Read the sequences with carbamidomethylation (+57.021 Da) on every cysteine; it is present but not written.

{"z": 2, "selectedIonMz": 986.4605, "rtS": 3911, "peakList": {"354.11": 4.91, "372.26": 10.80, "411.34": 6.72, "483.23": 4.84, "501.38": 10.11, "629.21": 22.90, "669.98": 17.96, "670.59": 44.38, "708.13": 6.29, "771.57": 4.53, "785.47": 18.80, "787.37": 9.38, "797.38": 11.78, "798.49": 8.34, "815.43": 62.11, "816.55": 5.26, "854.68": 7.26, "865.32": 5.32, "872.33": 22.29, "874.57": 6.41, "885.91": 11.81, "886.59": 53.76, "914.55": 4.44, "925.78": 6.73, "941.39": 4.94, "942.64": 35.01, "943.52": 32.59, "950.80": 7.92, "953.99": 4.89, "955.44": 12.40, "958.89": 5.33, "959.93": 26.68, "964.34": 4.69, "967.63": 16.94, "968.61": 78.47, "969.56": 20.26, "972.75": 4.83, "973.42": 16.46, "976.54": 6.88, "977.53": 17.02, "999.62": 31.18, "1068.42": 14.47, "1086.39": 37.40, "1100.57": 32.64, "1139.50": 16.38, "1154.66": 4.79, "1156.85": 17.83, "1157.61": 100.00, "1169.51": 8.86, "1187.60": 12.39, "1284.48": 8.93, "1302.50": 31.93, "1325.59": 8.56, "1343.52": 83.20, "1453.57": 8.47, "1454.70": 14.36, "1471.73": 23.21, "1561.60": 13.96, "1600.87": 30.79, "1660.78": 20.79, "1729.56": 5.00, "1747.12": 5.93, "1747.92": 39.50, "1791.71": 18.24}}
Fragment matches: 411.34 is y3, 670.59 is y5, 785.47 is y6, 886.59 is y7, 999.62 is y8, 1100.57 is y9, 1157.61 is y10, 1343.52 is y11, 1471.73 is y12, 1600.87 is y13, 1747.92 is y14, 874.57 is y14(2+), 372.26 is b3, 501.38 is b4, 629.21 is b5, 815.43 is b6, 872.33 is b7, 973.42 is b8, 1086.39 is b9, 1187.60 is b10, 1302.50 is b11, 1561.60 is b13, 1660.78 is b14, 1791.71 is b15, 1139.50 is y10-H2O, 1325.59 is y11-H2O, 1454.70 is y12-NH3, 354.11 is b3-H2O, 483.23 is b4-H2O, 797.38 is b6-H2O, 955.44 is b8-H2O, 1068.42 is b9-H2O, 1169.51 is b10-H2O, 1284.48 is b11-H2O, 787.37 is a6, 977.53 is prec-H2O(2+), 816.55 is b6 13C
Rank 1: SHFEQWGTLTDCVVMR[+6.0201]
Reliability: confident, 99%
Modifications: a heavy SILAC label on R16
Formula: C79[13C]6H128N24O26S2
Theoretical neutral mass: 1970.9074 Da
Mass error: -0.5 ppm
Intensity explained: 71%
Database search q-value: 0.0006
Neutral mass: 1970.906 Da

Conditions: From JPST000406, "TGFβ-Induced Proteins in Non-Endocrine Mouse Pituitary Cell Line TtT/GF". The biological source of the sample is Mus musculus. The study asks which proteins are induced by TGFβ in the mouse pituitary cell line TtT/GF, which has folliculostellate and pericyte-like properties. SILAC was used: vehicle-treated cells in light medium were mixed with heavy-labelled cells treated with TGFβ or with the TGFβ receptor I inhibitor SB431542, in three experiments, with fractionated samples measured twice. TtT/GF cells SILAC-labelled (light Arg/Lys vs 13C6 Arg/Lys); vehicle (light) mixed with TGFβ or SB431542 (heavy) samples; proteins fractionated into about 24 fractions; LC-MS/MS on LTQ Orbitrap. Recorded for this sample: strain: TtT/GF; material: cultured cells; silac mix: vehicle (light) and SB431542 TGFβ receptor I inhibitor (heavy); fraction: fraction 8. Cleavage enzyme: trypsin. For these measurements the instrument was LTQ Orbitrap. The fragment scans are low resolution (about ±0.5 m/z).